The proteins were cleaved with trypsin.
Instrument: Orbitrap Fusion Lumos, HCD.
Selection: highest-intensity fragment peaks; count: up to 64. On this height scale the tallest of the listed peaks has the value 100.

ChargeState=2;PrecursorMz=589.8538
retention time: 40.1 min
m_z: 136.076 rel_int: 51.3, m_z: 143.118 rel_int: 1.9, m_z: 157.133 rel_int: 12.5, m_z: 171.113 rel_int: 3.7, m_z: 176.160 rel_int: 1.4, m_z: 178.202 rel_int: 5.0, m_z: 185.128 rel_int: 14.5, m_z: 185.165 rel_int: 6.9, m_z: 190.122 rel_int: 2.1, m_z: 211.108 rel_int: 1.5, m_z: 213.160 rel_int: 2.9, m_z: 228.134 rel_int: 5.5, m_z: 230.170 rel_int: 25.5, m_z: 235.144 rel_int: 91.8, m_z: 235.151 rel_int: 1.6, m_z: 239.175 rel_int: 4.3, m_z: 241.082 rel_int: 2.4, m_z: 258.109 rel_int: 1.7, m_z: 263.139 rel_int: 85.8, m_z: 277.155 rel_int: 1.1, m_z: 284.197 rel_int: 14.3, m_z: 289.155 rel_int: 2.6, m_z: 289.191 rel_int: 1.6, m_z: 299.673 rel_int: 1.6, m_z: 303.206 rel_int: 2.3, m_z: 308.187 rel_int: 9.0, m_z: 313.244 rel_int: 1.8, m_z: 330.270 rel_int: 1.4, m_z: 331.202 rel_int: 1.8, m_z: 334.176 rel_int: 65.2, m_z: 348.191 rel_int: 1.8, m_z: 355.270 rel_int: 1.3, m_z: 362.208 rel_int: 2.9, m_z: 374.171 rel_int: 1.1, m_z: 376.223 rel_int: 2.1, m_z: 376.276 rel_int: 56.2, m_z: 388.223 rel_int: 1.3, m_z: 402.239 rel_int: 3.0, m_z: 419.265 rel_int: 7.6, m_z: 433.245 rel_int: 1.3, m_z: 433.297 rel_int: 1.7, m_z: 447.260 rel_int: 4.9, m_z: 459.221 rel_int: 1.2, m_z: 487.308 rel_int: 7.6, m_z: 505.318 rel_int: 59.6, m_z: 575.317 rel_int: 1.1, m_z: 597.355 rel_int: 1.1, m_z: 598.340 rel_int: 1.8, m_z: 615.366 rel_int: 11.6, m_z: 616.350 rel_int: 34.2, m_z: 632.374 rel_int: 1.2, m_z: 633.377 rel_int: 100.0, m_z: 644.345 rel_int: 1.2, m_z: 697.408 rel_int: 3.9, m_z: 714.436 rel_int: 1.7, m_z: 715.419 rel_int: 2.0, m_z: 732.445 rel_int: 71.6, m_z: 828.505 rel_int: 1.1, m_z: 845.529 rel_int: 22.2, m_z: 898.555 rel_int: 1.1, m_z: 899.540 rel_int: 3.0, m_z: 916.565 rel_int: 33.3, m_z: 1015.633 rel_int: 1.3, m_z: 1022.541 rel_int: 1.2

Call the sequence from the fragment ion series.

Since the precursor at m/z 589.8538 has charge 2+, its neutral mass is 1177.693 Da.

y ladder (C-terminus first), start = water + proton (19.018):
y1 376.276: +357.258 = K(+229.16)
y2 505.318: +129.042 = E
y3 633.377: +128.059 = Q
y4 732.445: +99.068 = V
y5 845.529: +113.084 = L/I
y6 916.565: +71.036 = A
y7 1015.633: +99.068 = V
Remainder from the last y ion to MH+: 163.07 = Y

The b ions, taken from the N-terminus, build up from a proton (1.007):
b2 263.139: +262.132 = a gap (could be V + Y, in either order)
b3 334.176: +71.037 = A
b4 447.260: +113.084 = L/I

YVALVQEK[+229.1629] is the matched peptide, and its calculated mass is 1177.691 Da. The steps do not tell L from I, so the letters chosen there are not shown by the ladders.

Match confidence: 98%
Marked peaks: immonium Y (136.08), int. VA-CO (143.12), int. AL-CO (157.13), int. VA (171.11), int. AL (185.13), int. LV-CO (185.17), int. LV (213.16), int. VQ (228.13), tag ion (230.17), a2 (235.14), int. QE (258.11), b2 (263.14), int. VAL (284.20), b3 (334.18), y1 (376.28), a4 (419.27), b4 (447.26), y2-H2O (487.31), y2 (505.32), y3-H2O (615.37), y3-NH3 (616.35), y3 (633.38), y4-H2O (714.44), y4-NH3 (715.42), y4 (732.45), y5-NH3 (828.51), y5 (845.53), y6-H2O (898.56), y6-NH3 (899.54), y6 (916.57), y7 (1015.63)